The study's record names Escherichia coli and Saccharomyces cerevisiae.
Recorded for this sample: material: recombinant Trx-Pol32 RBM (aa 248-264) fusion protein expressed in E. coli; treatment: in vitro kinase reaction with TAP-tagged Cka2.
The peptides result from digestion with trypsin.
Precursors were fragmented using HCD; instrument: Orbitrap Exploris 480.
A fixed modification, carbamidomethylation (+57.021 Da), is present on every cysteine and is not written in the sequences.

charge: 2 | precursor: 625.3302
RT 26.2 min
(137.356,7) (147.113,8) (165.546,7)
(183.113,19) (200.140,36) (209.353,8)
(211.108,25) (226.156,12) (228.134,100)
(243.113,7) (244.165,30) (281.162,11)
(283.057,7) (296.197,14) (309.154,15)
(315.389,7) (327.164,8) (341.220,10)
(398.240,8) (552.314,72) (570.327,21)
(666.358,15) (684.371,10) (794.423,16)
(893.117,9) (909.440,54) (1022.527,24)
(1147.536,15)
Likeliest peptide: unassigned
Precursor neutral mass: 1248.646 Da